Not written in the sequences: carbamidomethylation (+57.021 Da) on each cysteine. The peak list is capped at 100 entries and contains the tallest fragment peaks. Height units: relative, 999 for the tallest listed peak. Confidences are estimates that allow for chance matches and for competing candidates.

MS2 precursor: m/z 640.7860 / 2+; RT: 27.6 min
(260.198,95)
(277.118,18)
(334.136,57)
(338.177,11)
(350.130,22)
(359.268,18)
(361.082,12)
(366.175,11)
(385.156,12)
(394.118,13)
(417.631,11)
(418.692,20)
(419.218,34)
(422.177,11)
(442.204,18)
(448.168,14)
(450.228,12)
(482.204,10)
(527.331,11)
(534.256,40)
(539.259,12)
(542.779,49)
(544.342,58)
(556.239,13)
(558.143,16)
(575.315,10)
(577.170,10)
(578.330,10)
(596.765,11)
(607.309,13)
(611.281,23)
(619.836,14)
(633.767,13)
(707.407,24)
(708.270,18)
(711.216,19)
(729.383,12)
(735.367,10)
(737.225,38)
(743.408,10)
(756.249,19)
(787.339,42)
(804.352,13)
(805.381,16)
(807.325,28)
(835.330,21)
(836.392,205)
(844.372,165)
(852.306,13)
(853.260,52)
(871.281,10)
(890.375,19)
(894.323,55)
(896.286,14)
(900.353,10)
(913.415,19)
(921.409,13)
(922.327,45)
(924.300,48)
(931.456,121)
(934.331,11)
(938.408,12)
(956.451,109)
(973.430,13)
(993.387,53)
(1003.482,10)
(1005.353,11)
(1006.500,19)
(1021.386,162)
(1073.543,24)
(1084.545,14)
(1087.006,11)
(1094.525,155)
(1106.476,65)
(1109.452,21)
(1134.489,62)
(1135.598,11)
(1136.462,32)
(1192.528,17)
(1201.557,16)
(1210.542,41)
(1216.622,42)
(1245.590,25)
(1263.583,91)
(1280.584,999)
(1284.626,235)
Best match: ADYSDYNAVIK, carrying a sodium ion in place of a proton (+21.982 Da) at an undetermined site, high, 90%
Protein's organism: Flavobacterium johnsoniae
Observed mass: 1279.557 Da
Assigned peaks:
y2: 260.198
y3: 359.268
y5: 544.342
y6: 707.407
y8: 931.456
y9: 1094.525
b3: 350.130
b6: 737.225
b8: 922.327
b9: 1021.386
b10: 1134.489
y10-NH3: 1192.528
y10-NH3 2+: 596.765
a8: 894.323
a10: 1106.476
precursor: 1280.584

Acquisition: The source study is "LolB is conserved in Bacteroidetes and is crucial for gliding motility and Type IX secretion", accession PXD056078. This one is from Flavobacterium johnsoniae. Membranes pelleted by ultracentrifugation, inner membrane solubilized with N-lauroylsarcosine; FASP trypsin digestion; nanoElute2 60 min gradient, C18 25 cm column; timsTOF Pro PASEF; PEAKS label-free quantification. The digesting enzyme was trypsin. Analysis was carried out on timsTOF Pro.